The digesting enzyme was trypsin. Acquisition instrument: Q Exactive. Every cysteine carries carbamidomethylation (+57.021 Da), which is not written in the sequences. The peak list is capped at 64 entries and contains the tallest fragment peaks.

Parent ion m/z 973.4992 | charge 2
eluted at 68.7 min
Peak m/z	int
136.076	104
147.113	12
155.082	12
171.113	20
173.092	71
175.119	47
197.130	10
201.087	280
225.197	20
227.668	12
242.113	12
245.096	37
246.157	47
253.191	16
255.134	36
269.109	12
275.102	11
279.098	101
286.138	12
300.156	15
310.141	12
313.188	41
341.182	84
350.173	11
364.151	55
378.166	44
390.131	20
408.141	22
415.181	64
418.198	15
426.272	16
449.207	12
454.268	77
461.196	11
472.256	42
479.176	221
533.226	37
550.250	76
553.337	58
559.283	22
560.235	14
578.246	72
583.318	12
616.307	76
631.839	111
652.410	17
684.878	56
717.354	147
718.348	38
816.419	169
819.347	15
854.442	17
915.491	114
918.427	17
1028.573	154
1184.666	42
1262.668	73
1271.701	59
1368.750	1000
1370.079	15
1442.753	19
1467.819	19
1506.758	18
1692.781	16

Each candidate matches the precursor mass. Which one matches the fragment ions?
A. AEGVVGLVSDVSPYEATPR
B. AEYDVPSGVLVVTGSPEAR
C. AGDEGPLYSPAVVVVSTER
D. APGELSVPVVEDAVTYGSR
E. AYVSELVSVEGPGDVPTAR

Best fit: B
b and y ions matched: 3 for A, 20 for B, 1 for C, 1 for D and 3 for E.

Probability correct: 99%
Interpreted peaks: [(136.076, "Imm-Y"), (173.092, "a2"), (175.119, "y1"), (197.130, "internal-VP"), (201.087, "b2"), (242.113, "internal-PSG"), (246.157, "y2"), (279.098, "internal-YD"), (341.182, "internal-VPSG"), (364.151, "b3"), (378.166, "internal-YDV"), (390.131, "internal-EYD-H2O"), (408.141, "internal-EYD"), (454.268, "internal-PSGVL"), (472.256, "y4"), (479.176, "b4"), (550.250, "a5"), (553.337, "internal-PSGVLV"), (559.283, "y5"), (560.235, "b5-H2O"), (578.246, "b5"), (616.307, "y6"), (684.878, "y14++"), (717.354, "y7"), (816.419, "y8"), (819.347, "b8"), (915.491, "y9"), (918.427, "b9"), (1028.573, "y10"), (1184.666, "y12"), (1271.701, "y13"), (1368.750, "y14"), (1467.819, "y15")]